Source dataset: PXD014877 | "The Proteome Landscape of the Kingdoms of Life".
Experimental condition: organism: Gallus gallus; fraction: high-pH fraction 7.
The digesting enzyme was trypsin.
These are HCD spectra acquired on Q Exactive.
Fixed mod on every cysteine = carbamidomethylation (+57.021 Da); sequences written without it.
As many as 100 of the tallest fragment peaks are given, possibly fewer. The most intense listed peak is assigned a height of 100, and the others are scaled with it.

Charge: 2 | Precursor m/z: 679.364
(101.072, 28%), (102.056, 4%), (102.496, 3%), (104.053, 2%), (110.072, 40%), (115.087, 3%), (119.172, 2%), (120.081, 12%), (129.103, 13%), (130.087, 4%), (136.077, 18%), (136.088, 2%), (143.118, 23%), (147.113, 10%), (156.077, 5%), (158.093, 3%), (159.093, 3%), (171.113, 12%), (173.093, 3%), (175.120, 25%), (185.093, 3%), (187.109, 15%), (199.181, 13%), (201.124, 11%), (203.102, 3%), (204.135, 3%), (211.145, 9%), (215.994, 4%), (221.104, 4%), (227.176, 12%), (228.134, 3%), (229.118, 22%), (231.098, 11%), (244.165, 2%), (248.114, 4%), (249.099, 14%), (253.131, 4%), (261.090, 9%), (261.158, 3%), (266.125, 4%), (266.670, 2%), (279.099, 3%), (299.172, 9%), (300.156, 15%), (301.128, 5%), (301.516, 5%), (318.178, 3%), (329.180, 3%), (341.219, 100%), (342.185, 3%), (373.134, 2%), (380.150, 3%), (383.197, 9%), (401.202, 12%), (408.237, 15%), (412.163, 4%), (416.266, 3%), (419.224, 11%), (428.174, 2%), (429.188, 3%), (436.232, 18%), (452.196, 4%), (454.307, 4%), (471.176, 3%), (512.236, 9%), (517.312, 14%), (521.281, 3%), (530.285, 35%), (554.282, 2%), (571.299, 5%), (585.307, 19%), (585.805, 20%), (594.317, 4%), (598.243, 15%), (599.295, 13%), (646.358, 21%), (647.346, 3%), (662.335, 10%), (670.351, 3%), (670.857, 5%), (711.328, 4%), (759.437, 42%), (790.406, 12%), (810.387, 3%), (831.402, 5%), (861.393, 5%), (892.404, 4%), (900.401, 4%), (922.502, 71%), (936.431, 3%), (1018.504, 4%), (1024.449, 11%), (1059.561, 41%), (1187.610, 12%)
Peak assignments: {"175.120": "y1", "416.266": "y3", "517.312": "y4", "646.358": "y5", "759.437": "y6", "922.502": "y7", "1059.561": "y8", "530.285": "y8++", "1187.610": "y9", "594.317": "y9++", "171.113": "b2", "299.172": "b3", "436.232": "b4", "599.295": "b5", "300.156": "b5++", "158.093": "y1-NH3", "521.281": "y8-H2O++", "585.307": "y9-H2O++", "585.805": "y9-NH3++", "143.118": "a2", "408.237": "a4", "571.299": "a5", "670.857": "prec-NH3++", "203.102": "int(ET-CO)", "228.134": "int(VQ)", "231.098": "int(ET)", "266.125": "int(QH)", "301.128": "int(HY)", "429.188": "int(QHY)", "101.072": "imm(Q)", "102.056": "imm(E)", "110.072": "imm(H)", "136.077": "imm(Y)"}
Best hit: AVQHYIETLQR
Confidence: 0.99
Share of listed intensity explained: 54%
Cleavages seen: 8 of 10
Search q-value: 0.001
Termini: one end was not made by the enzyme